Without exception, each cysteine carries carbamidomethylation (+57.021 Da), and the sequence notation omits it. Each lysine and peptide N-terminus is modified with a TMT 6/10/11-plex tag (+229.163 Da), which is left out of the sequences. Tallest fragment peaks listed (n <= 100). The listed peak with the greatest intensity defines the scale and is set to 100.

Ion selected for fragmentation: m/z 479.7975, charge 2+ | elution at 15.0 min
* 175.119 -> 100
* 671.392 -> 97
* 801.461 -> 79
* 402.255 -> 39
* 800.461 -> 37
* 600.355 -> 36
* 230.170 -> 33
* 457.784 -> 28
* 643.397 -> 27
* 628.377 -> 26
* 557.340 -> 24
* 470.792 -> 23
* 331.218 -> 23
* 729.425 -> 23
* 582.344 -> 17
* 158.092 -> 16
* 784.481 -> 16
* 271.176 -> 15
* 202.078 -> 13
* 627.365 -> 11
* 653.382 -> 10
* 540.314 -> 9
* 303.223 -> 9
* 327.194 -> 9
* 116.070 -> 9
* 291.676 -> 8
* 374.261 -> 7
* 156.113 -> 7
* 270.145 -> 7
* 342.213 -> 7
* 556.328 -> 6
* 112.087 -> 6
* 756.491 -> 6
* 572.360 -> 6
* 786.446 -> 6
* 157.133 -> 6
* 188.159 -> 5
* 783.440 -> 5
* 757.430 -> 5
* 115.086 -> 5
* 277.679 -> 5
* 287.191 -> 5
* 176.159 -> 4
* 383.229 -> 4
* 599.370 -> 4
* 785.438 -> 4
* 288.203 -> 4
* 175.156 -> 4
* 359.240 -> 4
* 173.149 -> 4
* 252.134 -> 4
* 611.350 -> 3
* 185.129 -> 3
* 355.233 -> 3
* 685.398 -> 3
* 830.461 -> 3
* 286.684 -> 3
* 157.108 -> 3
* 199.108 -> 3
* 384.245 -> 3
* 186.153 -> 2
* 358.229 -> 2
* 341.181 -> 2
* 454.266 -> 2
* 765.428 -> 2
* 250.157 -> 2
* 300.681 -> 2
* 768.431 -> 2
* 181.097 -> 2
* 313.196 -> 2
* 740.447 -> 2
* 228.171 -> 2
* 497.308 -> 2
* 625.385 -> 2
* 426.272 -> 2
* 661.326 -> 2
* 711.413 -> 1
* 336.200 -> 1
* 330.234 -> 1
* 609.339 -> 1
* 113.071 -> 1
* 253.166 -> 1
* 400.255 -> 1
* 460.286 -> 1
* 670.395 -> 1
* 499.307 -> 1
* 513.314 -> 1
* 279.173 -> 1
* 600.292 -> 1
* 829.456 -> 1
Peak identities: y1 175.119, y2 288.203, y3 359.240, y4 460.286, y5 557.340, y5(2+) 279.173, y6 628.377, b1 331.218, b2 402.255, b3 499.307, b4 600.355, b5 671.392, b6 784.481, y1-18 157.108, y1-17 158.092, y2-17 271.176, y3-17 342.213, y5-17 540.314, y6-17 611.350, b2-18 384.245, b4-18 582.344, b5-18 653.382, a1 303.223, a2 374.261, a4 572.360, a5 643.397, prec-18(2+) 470.792, int AI-28 157.133, int PT-18 181.097, int AI 185.129, int PT 199.108, int APT-18 252.134, int APT 270.145, int APTA 341.181, int PTAI 383.229, imm R-17 112.087, whole tag 230.170
Peptide call: TAPTAIR (99%)
Chemical formula: C39[13C]4H76N11[15N]O12 | Monoisotopic mass: 957.5810 Da | Matched intensity: 64% | Precursor neutral mass: 957.580 Da | Termini: one end was not made by the enzyme

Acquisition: Species sampled: Chryseobacterium sp. P567. Proteins were proteolysed with trypsin. Which instrument and fragmentation? Orbitrap Exploris 480 and HCD.